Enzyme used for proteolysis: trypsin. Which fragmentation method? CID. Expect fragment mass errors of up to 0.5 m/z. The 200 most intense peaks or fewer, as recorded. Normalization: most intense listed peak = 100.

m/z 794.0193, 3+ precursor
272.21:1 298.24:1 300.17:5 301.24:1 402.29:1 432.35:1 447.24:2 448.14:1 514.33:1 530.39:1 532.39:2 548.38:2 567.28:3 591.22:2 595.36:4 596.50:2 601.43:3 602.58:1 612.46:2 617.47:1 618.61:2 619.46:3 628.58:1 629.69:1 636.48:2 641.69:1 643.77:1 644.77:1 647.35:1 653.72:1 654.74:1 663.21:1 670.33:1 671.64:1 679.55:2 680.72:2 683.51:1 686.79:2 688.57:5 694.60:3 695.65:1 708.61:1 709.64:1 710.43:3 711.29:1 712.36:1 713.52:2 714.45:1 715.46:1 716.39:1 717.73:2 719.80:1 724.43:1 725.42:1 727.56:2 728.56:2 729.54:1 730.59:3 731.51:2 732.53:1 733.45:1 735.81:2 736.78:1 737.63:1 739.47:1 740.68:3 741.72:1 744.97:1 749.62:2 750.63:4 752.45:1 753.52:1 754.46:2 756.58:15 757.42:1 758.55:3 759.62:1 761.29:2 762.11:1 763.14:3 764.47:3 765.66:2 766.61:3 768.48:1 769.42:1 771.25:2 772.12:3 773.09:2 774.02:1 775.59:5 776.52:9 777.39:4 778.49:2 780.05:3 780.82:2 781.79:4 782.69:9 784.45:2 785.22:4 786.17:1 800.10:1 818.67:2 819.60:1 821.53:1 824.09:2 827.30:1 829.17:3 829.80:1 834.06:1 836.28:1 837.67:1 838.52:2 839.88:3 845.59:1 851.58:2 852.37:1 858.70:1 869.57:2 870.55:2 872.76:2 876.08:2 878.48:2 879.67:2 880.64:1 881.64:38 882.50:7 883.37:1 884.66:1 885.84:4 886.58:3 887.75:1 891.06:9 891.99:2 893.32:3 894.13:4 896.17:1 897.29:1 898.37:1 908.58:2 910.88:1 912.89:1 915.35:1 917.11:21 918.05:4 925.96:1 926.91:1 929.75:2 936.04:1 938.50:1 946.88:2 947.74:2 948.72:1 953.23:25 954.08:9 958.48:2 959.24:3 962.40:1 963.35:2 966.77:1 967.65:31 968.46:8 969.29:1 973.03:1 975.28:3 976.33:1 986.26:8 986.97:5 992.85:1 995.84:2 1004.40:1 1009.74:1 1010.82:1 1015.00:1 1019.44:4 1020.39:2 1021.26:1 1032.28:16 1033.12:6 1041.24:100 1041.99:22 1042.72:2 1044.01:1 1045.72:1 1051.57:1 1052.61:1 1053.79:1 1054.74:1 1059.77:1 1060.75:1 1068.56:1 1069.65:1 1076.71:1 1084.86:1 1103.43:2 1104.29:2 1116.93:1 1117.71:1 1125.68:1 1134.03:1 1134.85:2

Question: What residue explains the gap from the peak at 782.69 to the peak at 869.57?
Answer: Here the gap is 86.88, a match for serine (S) with its residue mass of 87.03.

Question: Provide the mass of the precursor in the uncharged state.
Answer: 2379.036 Da, i.e. (m/z − 1.00728) × 3.

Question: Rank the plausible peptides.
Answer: LWFTAYSGRDDDDQDYSAVR
How sure: 99%

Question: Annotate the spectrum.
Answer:
b2	300.17
y5	595.36
y5 M+1	596.50
b5	619.46
y6	710.43
y6 M+1	711.29
y13++ or y19+++	756.58
b6	782.69
y7	838.52
b7	869.57
y15++	881.64
y16++	917.11
y8	953.23
y8 M+1	954.08
y17++	967.65
y18-H2O++ or y18-NH3++	1032.28
y18++	1041.24